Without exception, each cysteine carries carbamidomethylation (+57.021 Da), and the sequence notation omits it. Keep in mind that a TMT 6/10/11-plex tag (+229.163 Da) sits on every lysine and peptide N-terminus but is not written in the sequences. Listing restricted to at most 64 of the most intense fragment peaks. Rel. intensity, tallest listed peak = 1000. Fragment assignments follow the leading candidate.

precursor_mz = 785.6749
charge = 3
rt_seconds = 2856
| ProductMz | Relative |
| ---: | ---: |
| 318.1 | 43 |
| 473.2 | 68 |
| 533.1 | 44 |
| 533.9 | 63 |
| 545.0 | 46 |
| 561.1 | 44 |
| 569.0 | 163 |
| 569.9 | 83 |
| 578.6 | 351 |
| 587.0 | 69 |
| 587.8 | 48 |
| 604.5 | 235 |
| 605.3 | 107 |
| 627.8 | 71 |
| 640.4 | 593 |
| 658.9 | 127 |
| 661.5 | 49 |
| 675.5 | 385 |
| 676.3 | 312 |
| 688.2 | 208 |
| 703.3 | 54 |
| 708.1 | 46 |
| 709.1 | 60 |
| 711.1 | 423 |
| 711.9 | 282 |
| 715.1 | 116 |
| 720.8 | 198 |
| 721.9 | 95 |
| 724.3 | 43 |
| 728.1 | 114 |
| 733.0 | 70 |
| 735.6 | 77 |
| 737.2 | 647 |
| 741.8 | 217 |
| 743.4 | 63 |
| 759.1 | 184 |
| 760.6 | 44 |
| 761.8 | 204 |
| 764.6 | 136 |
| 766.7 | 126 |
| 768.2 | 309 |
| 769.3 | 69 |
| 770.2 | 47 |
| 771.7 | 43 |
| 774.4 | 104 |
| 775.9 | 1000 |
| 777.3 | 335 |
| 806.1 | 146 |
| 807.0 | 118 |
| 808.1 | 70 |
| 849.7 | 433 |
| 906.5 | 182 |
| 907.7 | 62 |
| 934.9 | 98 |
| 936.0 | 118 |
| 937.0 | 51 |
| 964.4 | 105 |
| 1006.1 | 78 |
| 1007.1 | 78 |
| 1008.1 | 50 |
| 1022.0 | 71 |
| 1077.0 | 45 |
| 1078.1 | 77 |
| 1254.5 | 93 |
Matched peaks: 545.0 (y4) | 658.9 (y5 +N) | 806.1 (y6 +F) | 569.0 (b10^2+) | 604.5 (b11^2+ +A) | 675.5 (b13^2+ +AA) | 711.1 (b14^2+ +A) | 561.1 (y5-H3PO4)
Leading candidate: NGGIQHTGAAAAAAEFNDDT[+79.9663]D
Certainty: 0.90
Mods: phosphorylation on T20
Chemical formula: C91[13C]4H145N27[15N]O40P
Monoisotopic mass: 2354.0015 Da
From protein: E3 ubiquitin-protein ligase RNF139 (Rnf139, Q7TMV1)
Protein's organism: Mus musculus
Observed mass: 2354.003 Da

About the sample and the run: The sample derives from Mus musculus. The study asks which genetic factors drive protein phosphorylation across genetically diverse mice. Heart, kidney and liver from one male and one female mouse of each of 58 Collaborative Cross strains were profiled for proteins, phosphopeptides and transcripts. Phosphorylation QTL were mapped and mediation analysis identified kinases and other regulators. Each run is a TMT multiplex of many mice. Urea lysis, reduction/alkylation, Lys-C/trypsin digestion, TMT16plex (heart, kidney) or TMT11plex (liver) labelling with pooled reference channel, Fe-NTA phosphopeptide enrichment; nanoLC on Orbitrap Eclipse/Lumos, SPS-MS3, FAIMS. Conditions of this sample: strain: Collaborative Cross strains (mixed in multiplex); material: liver; treatment: fasted 6 hours; extract: Fe-NTA phosphopeptide enrichment; multiplexed samples: male and female mice of 58 Collaborative Cross strains plus pooled reference. The enzyme used for digestion was trypsin. Dissociation method: CID. Fragment tolerance: 0.5 m/z.